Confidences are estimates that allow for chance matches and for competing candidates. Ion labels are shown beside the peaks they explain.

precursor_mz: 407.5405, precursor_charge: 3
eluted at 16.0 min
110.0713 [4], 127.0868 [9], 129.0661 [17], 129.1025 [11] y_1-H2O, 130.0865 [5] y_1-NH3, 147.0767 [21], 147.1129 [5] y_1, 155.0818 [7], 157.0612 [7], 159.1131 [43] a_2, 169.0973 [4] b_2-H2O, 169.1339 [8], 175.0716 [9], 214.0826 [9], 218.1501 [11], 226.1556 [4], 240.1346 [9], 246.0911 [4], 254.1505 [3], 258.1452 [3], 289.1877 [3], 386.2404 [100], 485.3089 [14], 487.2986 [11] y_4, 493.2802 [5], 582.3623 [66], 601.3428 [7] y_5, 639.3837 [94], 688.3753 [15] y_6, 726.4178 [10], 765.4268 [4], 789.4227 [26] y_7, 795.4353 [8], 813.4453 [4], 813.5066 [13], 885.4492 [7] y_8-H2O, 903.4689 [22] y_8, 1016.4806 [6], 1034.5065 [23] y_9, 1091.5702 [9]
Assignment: SVMNTSNPRSK
How sure: confident, 99%
Other possibilities: none
PTMs: none; Chemical formula: C48H85N17O18S; Calculated monoisotopic mass: 1219.5979 Da; Explained intensity: 28%; Cleavages seen: 7 of 10; Measured neutral mass: 1219.600 Da; Stretches of unproven order: S1-V2, P8-S10

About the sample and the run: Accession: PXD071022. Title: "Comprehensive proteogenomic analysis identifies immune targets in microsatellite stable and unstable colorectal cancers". Organism of origin: Homo sapiens. Sample conditions: material: primary tumor tissue (colon); clinical group: colorectal adenocarcinoma; extract: HLA class I peptides (W6/32 immunoprecipitation). Digestion protocol: none (no protease). These spectra were measured on Orbitrap Ascend.